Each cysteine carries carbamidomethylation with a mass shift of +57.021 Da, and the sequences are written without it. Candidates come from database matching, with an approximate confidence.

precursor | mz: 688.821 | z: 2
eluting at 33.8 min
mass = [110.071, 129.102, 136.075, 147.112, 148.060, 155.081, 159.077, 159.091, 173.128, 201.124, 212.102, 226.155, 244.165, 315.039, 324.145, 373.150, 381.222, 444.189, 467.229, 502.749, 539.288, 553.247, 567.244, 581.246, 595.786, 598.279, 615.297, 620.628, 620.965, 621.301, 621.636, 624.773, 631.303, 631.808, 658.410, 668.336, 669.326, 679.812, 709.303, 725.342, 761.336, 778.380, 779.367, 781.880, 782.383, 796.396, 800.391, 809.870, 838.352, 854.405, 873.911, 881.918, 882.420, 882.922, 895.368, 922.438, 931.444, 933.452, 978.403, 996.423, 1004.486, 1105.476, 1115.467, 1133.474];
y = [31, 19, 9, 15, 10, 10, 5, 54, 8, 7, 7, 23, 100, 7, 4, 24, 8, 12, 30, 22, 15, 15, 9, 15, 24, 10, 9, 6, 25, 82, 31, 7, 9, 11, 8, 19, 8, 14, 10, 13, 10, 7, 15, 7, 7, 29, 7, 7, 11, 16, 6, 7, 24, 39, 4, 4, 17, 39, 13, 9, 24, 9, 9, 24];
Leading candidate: DAWAHQEGTHPK
Confidence: confident
Intensity explained: 62%
Backbone bonds with an ion: 11 of 11
Residues the ladder does not order: none
Ions assigned: {"imm(H)": 110.071, "y1-H2O": 129.102, "y1": 147.112, "a2": 159.077, "imm(W)": 159.091, "y2-H2O": 226.155, "y2": 244.165, "b3": 373.150, "y3": 381.222, "b4": 444.189, "y8²⁺": 467.229, "y9²⁺": 502.749, "y5": 539.288, "a5": 553.247, "b10²⁺": 567.244, "b5": 581.246, "y10²⁺": 595.786, "y11²⁺": 631.303, "y11²⁺ 13C": 631.808, "y6": 668.336, "parent-H2O²⁺": 679.812, "b6": 709.303, "y7-H2O": 778.380, "y7-NH3": 779.367, "y7": 796.396, "b7": 838.352, "b8": 895.368, "y8": 933.452, "b9-H2O": 978.403, "b9": 996.423, "y9": 1004.486, "a10": 1105.476, "b10-H2O": 1115.467, "b10": 1133.474}

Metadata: Species sampled: Homo sapiens. The data were collected using HCD fragmentation.